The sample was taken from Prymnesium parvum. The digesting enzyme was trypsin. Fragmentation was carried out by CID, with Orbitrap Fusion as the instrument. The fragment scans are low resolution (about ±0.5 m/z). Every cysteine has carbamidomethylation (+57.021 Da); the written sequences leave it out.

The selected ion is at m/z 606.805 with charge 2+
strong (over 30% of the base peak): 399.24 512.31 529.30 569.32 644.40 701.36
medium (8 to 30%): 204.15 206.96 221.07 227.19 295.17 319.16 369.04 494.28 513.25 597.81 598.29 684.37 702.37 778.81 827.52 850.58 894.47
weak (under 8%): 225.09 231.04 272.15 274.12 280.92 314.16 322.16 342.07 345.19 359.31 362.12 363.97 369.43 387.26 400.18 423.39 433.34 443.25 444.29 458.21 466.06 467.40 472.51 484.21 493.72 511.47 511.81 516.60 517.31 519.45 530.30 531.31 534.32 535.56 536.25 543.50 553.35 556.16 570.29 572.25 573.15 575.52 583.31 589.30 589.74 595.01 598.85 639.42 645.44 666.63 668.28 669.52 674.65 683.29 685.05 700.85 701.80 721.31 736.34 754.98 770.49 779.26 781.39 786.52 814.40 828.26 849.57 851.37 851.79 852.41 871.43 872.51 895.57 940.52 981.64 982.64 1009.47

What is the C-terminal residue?
Lysine (K)

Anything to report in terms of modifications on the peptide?
Yes (formylation on the N-terminus).

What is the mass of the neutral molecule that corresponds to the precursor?
Evaluating 2 × (m/z − 1.00728) gives 1211.595 Da.

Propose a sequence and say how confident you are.
[Formyl]-VVDGLGDPIDGK
Est. probability: 0.90

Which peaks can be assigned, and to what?
204.15 is y2; 319.16 is y3; 529.30 is y5; 644.40 is y6; 701.36 is y7; 814.40 is y8; 871.43 is y9; 227.19 is b2; 399.24 is b4; 512.31 is b5; 569.32 is b6; 684.37 is b7; 781.39 is b8; 894.47 is b9; 1009.47 is b10; 494.28 is b5-H2O; 314.16 is a3; 597.81 is parent-H2O^2; 400.18 is b4 isotope; 513.25 is b5 isotope; 530.30 is y5 isotope; 570.29 is b6 isotope; 645.44 is y6 isotope; 895.57 is b9 isotope

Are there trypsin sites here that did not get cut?
None.

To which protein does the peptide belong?
ATP synthase subunit alpha (AB1Y20_004605, A0AB34IZR1), residues 177 to 188.

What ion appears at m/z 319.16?
m/z 319.16 corresponds to y3, i.e. the last 3 residues (DGK), charge 1+.

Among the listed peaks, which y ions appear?
y2, y3, y5, y6, y7, y8 and y9.